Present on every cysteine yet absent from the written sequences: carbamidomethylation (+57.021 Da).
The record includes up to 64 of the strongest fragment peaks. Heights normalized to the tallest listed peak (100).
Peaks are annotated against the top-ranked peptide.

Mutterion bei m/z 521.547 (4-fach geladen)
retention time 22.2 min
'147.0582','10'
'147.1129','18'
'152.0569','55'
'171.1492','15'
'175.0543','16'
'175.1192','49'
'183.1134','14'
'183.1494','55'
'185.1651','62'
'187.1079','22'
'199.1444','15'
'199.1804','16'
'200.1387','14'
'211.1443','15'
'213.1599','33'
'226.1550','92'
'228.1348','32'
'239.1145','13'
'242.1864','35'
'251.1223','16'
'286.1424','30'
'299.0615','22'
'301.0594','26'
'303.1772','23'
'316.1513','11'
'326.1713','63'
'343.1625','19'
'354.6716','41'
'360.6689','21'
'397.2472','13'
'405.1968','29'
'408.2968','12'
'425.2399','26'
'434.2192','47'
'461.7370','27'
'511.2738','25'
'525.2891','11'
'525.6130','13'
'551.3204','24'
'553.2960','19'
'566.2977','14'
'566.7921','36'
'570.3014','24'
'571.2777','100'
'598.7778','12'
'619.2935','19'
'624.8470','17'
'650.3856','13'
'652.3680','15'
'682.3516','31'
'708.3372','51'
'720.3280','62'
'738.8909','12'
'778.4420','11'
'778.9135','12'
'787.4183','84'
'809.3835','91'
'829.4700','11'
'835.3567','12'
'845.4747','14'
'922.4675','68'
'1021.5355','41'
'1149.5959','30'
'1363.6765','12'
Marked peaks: y1 +R = 175.12, y2 +Q = 303.18, y3 +M = 434.22, y4 +H = 571.28, y4 2+ = 286.14, y5 +H = 708.34, y5 2+ = 354.67, y6 +T = 809.38, y6 2+ = 405.20, y7 +I = 922.47, y7 2+ = 461.74, y8 +V = 1021.54, y8 2+ = 511.27, y9 +Q = 1149.60, y11 2+ +DV = 682.35, y12 2+ +I = 738.89, y13 2+ +P = 787.42, y9-H2O 2+ = 566.30, y9-NH3 2+ = 566.79, b3-NH3 2+ = 183.11, int(PI-CO) = 183.15, int(VI-CO) = 185.17, int(VQ-CO) = 200.14, int(PI) = 211.14, int(VI) = 213.16, int(KP) = 226.16, int(VQ) = 228.13, int(TH) = 239.11, int(PID) = 326.17, int(DVQ) = 343.16, int(PIDV) = 425.24, int(PKPID) = 551.32, int(PIDVQ) = 553.30, int(PKPIDV) = 650.39, int(PIDVQV) = 652.37
Possible peptides: {"[+43.0058]-LKPKPIDVQVITHHMQR": 0.99}
Modifications: carbamylation on the N-terminus | Calculated mass: 2082.1520 Da | Bond coverage: 12 of 16 | Protein: Actin-related protein 3 (ACTR3, P61158) | Organism: Homo sapiens | Residues whose order the peaks leave open: L1-K4, D7-V8

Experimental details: Taxonomy: Homo sapiens. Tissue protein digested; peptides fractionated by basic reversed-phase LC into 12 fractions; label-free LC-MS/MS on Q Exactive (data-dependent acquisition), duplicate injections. The sample: material: lung tissue; clinical group: lung squamous cell carcinoma tumor; method: label-free LC-MS/MS, Q Exactive, basic reversed-phase fractionation; fraction: bRPLC fraction 05. The digestion used trypsin. For these spectra the fragmentation method was HCD.